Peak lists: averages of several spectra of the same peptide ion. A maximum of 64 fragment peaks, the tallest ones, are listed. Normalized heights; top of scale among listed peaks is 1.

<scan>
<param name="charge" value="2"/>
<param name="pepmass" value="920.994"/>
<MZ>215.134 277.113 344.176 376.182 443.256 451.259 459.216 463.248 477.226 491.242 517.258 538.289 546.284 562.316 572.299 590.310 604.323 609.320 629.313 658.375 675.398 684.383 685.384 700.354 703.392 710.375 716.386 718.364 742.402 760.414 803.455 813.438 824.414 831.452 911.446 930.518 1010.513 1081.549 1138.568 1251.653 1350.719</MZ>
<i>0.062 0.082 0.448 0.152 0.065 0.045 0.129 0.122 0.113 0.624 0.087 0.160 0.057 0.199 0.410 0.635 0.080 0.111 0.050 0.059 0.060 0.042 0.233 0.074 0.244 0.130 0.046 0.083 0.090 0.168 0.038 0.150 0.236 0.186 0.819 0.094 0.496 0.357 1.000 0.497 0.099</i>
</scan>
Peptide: TIEFVLGAVSNTASYLR
Conf.: firm, 99%
Close rivals: none
Elemental formula: C83H133N21O26; Theoretical neutral mass: 1839.9731 Da; Share of listed intensity explained: 90%; Bonds covered: 13 of 16
Assigned peaks:
215.134 b2
277.113 internal EF
344.176 b3
376.182 internal EFV
451.259 y3
463.248 a4
491.242 b4
538.289 y4
562.316 a5
572.299 b5-H2O
590.310 b5
609.320 y5
675.398 a6
685.384 b6-H2O
703.392 b6
710.375 y6
742.402 b7-H2O
760.414 b7
803.455 a8
813.438 b8-H2O
824.414 y7
831.452 b8
911.446 y8
930.518 b9
1010.513 y9
1081.549 y10
1138.568 y11
1251.653 y12
1350.719 y13

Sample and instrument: Taxon: Zea mays. Which fragmentation method? CID.